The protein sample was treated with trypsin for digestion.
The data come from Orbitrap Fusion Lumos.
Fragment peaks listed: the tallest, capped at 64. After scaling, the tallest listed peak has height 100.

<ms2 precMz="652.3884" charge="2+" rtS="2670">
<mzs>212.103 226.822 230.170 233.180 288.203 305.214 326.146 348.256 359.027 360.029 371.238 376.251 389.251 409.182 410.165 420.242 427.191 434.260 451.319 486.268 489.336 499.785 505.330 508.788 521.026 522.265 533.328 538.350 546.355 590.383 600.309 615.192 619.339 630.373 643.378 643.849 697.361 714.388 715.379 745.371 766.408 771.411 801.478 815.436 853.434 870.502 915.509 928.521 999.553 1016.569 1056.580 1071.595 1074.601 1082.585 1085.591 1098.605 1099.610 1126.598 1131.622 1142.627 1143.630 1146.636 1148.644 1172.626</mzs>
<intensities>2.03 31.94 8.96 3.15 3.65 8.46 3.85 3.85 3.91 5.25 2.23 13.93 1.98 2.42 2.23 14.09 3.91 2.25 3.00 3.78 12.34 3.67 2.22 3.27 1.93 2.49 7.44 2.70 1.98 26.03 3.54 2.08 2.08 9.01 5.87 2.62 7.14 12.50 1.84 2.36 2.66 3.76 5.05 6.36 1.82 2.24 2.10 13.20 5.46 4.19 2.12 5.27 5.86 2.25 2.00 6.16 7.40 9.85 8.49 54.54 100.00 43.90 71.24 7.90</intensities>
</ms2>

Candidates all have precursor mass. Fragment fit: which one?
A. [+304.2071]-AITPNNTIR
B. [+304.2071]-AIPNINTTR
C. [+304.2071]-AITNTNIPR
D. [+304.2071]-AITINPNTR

Answer: A

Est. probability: 99%
Assigned peaks:
y2 288.203
intact tag 305.214
internal PNN 326.146
a1 348.256
y3-H2O 371.238
b1 376.251
y3 389.251
internal TPNN 427.191
y4-NH3 486.268
b2 489.336
b3 590.383
y5-NH3 600.309
precursor-H2O++ 643.378
y6-NH3 697.361
y6 714.388
b5 801.478
y7 815.436
y8 928.521
b7 1016.569